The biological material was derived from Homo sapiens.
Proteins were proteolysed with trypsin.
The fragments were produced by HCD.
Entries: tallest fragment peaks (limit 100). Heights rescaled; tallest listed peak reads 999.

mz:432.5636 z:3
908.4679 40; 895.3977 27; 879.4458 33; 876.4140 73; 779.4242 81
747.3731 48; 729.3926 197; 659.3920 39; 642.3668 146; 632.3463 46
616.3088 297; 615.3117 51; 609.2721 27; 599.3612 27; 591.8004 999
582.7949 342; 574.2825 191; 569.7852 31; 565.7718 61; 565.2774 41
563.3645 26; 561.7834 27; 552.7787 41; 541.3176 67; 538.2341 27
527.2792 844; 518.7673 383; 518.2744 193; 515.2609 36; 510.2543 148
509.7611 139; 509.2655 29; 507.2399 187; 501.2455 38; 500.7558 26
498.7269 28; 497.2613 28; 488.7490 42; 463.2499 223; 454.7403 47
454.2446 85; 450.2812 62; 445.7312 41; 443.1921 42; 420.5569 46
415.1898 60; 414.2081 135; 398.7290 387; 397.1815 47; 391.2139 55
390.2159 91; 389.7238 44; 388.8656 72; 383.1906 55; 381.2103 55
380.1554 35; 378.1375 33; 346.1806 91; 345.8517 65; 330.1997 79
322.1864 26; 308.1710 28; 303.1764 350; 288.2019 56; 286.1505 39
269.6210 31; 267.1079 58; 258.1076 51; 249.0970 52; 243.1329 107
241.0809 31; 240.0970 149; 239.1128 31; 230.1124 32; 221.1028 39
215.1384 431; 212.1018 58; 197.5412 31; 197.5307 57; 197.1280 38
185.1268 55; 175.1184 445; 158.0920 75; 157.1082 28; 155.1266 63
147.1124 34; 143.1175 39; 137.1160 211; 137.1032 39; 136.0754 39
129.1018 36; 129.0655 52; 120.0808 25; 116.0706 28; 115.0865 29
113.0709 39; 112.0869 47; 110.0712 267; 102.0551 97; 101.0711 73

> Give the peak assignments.
* 591.8004 = y9^2
* 527.2792 = y8^2
* 175.1184 = y1
* 215.1384 = a2
* 398.7290 = y6^2
* 518.7673 = y8-NH3^2
* 582.7949 = y9-H2O^2
* 110.0712 = immonium H
* 463.2499 = y7^2
* 518.2744 = y8-H2O^2
* 240.0970 = internal EQ-H2O
* 642.3668 = y5-NH3
* 243.1329 = b2
* 102.0551 = immonium E
* 390.2159 = y6-NH3^2
* 454.2446 = y7-H2O^2
* 779.4242 = y6-NH3
* 330.1997 = y5^2
* 158.0920 = y1-NH3
* 101.0711 = immonium Q
* 541.3176 = y4-NH3
* 267.1079 = internal EH
* 288.2019 = y2
* 249.0970 = internal EH-H2O
* 258.1076 = internal EQ
* 112.0869 = immonium R-NH3
* 454.7403 = y7-NH3^2
* 389.7238 = y6-H2O^2
* 552.7787 = b9-NH3^2
* 908.4679 = y7-NH3
* 659.3920 = y5
* 221.1028 = internal HT-H2O
* 230.1124 = internal EQ-CO
* 239.1128 = internal HT
* 157.1082 = y1-H2O

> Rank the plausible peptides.
LEQEHTNRLR (99%)

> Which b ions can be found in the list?
b2.

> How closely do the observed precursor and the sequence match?
The calculated m/z equals 432.5653; accordingly, the error equals -4.0 ppm.

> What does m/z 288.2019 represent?
m/z 288.2019 represents y2, namely the last 2 residues (LR), charge 1+.

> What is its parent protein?
STE20-like serine/threonine-protein kinase (SLK, Q9H2G2), residues 892 to 901.